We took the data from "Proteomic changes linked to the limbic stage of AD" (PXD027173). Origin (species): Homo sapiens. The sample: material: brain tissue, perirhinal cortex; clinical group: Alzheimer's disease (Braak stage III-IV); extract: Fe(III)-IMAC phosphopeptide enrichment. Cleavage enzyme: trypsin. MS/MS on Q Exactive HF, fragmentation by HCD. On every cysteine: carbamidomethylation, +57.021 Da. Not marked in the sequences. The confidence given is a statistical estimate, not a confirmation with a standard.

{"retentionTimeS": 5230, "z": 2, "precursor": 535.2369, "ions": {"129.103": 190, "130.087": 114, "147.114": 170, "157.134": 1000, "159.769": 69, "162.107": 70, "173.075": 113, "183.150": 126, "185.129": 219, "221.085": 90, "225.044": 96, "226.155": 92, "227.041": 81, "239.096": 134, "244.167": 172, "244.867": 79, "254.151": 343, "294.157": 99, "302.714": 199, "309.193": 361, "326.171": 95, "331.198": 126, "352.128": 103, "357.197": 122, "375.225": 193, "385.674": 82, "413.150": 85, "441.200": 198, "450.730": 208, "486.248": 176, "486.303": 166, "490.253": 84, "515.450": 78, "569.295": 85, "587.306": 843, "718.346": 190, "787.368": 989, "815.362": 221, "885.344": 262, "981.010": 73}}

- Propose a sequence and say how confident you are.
  - ALS[+79.9663]MPDLDK (0.99)

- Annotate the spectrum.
  * 157.134 = a2
* 787.368 = y7-H3PO4
* 587.306 = y5
* 254.151 = b3-H3PO4
* 885.344 = y7
* 185.129 = b2
* 450.730 = y8-H3PO4 2+
* 441.200 = PDLD internal
* 375.225 = y3
* 718.346 = y6
* 129.103 = y1-H2O
* 486.248 = parent-H3PO4 2+
* 147.114 = y1
* 130.087 = y1-NH3
* 352.128 = b3
* 294.157 = y5 2+
* 326.171 = PDL internal
* 569.295 = y5-H2O
* 490.253 = y4

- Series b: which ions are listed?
  b2 and b3.